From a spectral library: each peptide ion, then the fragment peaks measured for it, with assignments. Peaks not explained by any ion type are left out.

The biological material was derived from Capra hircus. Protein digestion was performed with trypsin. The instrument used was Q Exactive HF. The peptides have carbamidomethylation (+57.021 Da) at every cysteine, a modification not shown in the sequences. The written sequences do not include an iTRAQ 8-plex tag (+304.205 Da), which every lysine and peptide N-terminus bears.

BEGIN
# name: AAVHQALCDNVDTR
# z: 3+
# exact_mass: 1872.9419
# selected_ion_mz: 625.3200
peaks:
m/z=101.071, h=116, label=imm(Q)
m/z=110.071, h=999, label=imm(H)
m/z=112.087, h=21, label=imm(R-NH3)
m/z=133.043, h=51, label=imm(C(cam))
m/z=158.092, h=45, label=y1-NH3
m/z=172.108, h=29, label=internal QA-CO
m/z=175.119, h=147, label=y1
m/z=200.102, h=19, label=internal QA
m/z=230.078, h=13, label=internal DN
m/z=237.134, h=12, label=internal VH
m/z=258.155, h=12, label=y2-H2O
m/z=259.139, h=41, label=y2-NH3
m/z=266.124, h=71, label=internal HQ
m/z=276.065, h=37, label=internal CD
m/z=276.167, h=607, label=y2
m/z=305.210, h=30, label=tag ion
m/z=337.161, h=20, label=internal HQA
m/z=342.208, h=165, label=b4^2
m/z=348.250, h=24, label=a1
m/z=374.167, h=16, label=y3-NH3
m/z=376.245, h=242, label=b1
m/z=389.147, h=11, label=internal LCD
m/z=390.108, h=47, label=internal CDN
m/z=391.193, h=23, label=y3
m/z=406.237, h=212, label=b5^2
m/z=419.287, h=43, label=a2
m/z=433.241, h=14, label=b6-NH3^2
m/z=441.756, h=102, label=b6^2
m/z=447.283, h=502, label=b2
m/z=489.172, h=16, label=internal CDNV
m/z=498.296, h=21, label=b7^2
m/z=518.357, h=117, label=a3
m/z=546.351, h=498, label=b3
m/z=587.278, h=24, label=y5-NH3
m/z=604.305, h=122, label=y5
m/z=635.822, h=17, label=b9^2
m/z=655.414, h=43, label=a4
m/z=683.410, h=99, label=b4
m/z=719.332, h=53, label=y6
m/z=811.466, h=14, label=b5
m/z=862.340, h=13, label=y7-NH3
m/z=879.362, h=100, label=y7
m/z=992.443, h=89, label=y8
m/z=1063.482, h=133, label=y9
m/z=1173.534, h=13, label=y10-H2O
m/z=1174.509, h=49, label=y10-NH3
m/z=1191.534, h=44, label=y10
m/z=1328.596, h=15, label=y11
END
Conf.: near certain, 99%

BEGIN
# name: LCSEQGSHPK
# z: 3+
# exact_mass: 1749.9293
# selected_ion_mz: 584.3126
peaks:
m/z=110.071, h=999, label=imm(H)
m/z=274.687, h=80, label=y2^2
m/z=418.293, h=160, label=b1
m/z=451.312, h=269, label=y1
m/z=548.367, h=389, label=y2
m/z=578.330, h=112, label=b2
m/z=794.400, h=109, label=b4
m/z=1066.518, h=93, label=b7
END
Conf.: near certain, 99%

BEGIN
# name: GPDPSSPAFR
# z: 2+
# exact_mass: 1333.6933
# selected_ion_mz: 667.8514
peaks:
m/z=112.087, h=15, label=imm(R-NH3)
m/z=141.102, h=25, label=internal PA-CO
m/z=157.096, h=20, label=internal PS-CO
m/z=158.092, h=30, label=y1-NH3
m/z=167.082, h=15, label=internal PS-H2O
m/z=169.097, h=39, label=internal PA
m/z=175.119, h=138, label=y1
m/z=185.091, h=22, label=internal PS
m/z=213.086, h=11, label=internal PD
m/z=254.114, h=27, label=internal PSS-H2O
m/z=256.130, h=15, label=internal SPA
m/z=272.124, h=13, label=internal PSS
m/z=305.161, h=46, label=y2-NH3
m/z=316.166, h=25, label=internal PAF
m/z=322.188, h=18, label=y2
m/z=376.197, h=14, label=y3-NH3
m/z=440.214, h=19, label=internal PSSPA
m/z=473.251, h=113, label=y4-NH3
m/z=490.278, h=72, label=y4
m/z=559.294, h=17, label=y5-H2O
m/z=560.282, h=20, label=y5-NH3
m/z=574.310, h=133, label=b3
m/z=577.312, h=30, label=y5
m/z=587.285, h=11, label=internal PSSPAF
m/z=664.346, h=21, label=y6
m/z=740.390, h=12, label=b5-H2O
m/z=743.382, h=50, label=y7-H2O
m/z=744.368, h=52, label=y7-NH3
m/z=761.394, h=999, label=y7
m/z=827.422, h=23, label=b6-H2O
m/z=845.431, h=13, label=b6
m/z=859.399, h=15, label=y8-NH3
m/z=876.423, h=17, label=y8
m/z=973.478, h=28, label=y9
END
Conf.: near certain, 99%

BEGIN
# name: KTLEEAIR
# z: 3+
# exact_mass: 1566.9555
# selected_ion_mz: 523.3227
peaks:
m/z=102.055, h=179, label=imm(E)
m/z=112.087, h=82, label=imm(R-NH3)
m/z=158.092, h=158, label=y1-NH3
m/z=175.119, h=999, label=y1
m/z=271.177, h=149, label=y2-NH3
m/z=288.204, h=59, label=y2
m/z=330.129, h=54, label=internal EEA
m/z=359.241, h=356, label=y3
m/z=369.255, h=375, label=b1^2
m/z=410.774, h=86, label=b2-H2O^2
m/z=419.780, h=172, label=b2^2
m/z=476.322, h=159, label=b3^2
m/z=488.281, h=308, label=y4
m/z=540.842, h=239, label=b4^2
m/z=599.317, h=87, label=y5-H2O
m/z=605.365, h=330, label=b5^2
m/z=617.326, h=228, label=y5
m/z=632.381, h=327, label=b6-NH3^2
m/z=640.881, h=126, label=b6^2
m/z=730.410, h=191, label=y6
m/z=831.457, h=565, label=y7
m/z=1263.758, h=202, label=b6-NH3
END
Conf.: near certain, 99%

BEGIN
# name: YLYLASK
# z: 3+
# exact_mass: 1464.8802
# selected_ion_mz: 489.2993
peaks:
m/z=131.081, h=22, label=internal AS-CO
m/z=136.076, h=999, label=imm(Y)
m/z=157.134, h=44, label=internal LA-CO
m/z=159.077, h=24, label=internal AS
m/z=185.128, h=22, label=internal LA
m/z=249.160, h=48, label=internal LY-CO
m/z=269.678, h=32, label=y2^2
m/z=277.155, h=27, label=internal LY
m/z=305.210, h=156, label=tag ion
m/z=440.277, h=144, label=a1
m/z=451.316, h=249, label=y1
m/z=468.272, h=718, label=b1
m/z=520.335, h=18, label=y2-H2O
m/z=538.346, h=221, label=y2
m/z=553.362, h=136, label=a2
m/z=581.356, h=632, label=b2
m/z=591.374, h=32, label=y3-H2O
m/z=609.386, h=181, label=y3
m/z=716.425, h=133, label=a3
m/z=722.469, h=32, label=y4
m/z=744.419, h=261, label=b3
m/z=857.495, h=23, label=b4
END
Conf.: very likely, 95%

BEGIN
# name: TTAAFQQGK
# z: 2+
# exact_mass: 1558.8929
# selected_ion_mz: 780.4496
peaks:
m/z=101.071, h=146, label=imm(Q)
m/z=244.128, h=66, label=internal TAA
m/z=305.209, h=277, label=tag ion
m/z=314.146, h=50, label=internal QQG
m/z=406.256, h=368, label=b1
m/z=451.312, h=277, label=y1
m/z=489.292, h=193, label=b2-H2O
m/z=507.302, h=375, label=b2
m/z=508.335, h=522, label=y2
m/z=550.344, h=251, label=a3
m/z=560.331, h=249, label=b3-H2O
m/z=578.341, h=717, label=b3
m/z=619.370, h=187, label=y3-NH3
m/z=621.380, h=148, label=a4
m/z=631.364, h=75, label=b4-H2O
m/z=636.394, h=225, label=y3
m/z=649.378, h=999, label=b4
m/z=747.431, h=111, label=y4-NH3
m/z=764.451, h=99, label=y4
m/z=778.438, h=60, label=b5-H2O
m/z=796.447, h=440, label=b5
m/z=896.513, h=63, label=a6
m/z=911.522, h=140, label=y5
m/z=924.508, h=302, label=b6
m/z=982.556, h=151, label=y6
m/z=1052.555, h=107, label=b7
m/z=1053.592, h=145, label=y7
m/z=1154.650, h=120, label=y8
END
Conf.: near certain, 99%